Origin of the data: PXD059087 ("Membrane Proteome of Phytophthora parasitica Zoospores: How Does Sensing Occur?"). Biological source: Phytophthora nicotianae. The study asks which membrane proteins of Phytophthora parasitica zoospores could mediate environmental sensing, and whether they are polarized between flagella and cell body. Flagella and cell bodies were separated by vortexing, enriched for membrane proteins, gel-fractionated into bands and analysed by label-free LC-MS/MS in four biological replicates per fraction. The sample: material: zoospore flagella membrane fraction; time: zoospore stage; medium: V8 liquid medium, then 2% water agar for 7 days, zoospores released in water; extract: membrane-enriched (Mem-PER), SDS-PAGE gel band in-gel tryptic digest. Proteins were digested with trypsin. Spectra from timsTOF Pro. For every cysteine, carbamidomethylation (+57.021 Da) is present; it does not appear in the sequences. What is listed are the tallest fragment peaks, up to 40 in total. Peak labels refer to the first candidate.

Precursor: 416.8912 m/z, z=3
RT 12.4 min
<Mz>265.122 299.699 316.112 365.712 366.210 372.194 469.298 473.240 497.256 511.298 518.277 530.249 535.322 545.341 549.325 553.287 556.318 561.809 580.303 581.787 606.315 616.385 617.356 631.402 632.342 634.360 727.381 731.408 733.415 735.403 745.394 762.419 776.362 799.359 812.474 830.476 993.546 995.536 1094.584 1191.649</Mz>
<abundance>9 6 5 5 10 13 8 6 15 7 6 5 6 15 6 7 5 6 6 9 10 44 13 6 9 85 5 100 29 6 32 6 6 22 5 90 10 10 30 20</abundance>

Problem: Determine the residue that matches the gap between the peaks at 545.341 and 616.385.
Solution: Gap: 71.044 | Match: alanine (A) | Residue mass: 71.037

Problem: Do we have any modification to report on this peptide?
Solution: No reportable modification.

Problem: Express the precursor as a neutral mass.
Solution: It comes to 1247.652 Da, via (m/z − 1.00728) × 3.

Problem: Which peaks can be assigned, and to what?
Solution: 545.341 [y4+] | 616.385 [y5+ +A] | 731.408 [y6+ +D] | 366.210 [y6++] | 830.476 [y7+ +V] | 993.546 [y8+ +Y] | 1094.584 [y9+ +T] | 1191.649 [y10+ +P] | 812.474 [y7-H2O+] | 265.122 [internal TY]

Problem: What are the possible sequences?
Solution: GPTYVDAEIKR
Confidence: 0.99

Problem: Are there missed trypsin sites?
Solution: Missed after K10; count 1.

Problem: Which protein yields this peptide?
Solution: protein disulfide-isomerase (L916_06093, W2JAB3), residues 314 to 324; it is shared, with other genes numbering 3.

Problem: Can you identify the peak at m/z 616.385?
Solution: m/z 616.385 is due to y5+, that is, the last 5 residues (AEIKR), charge 1+.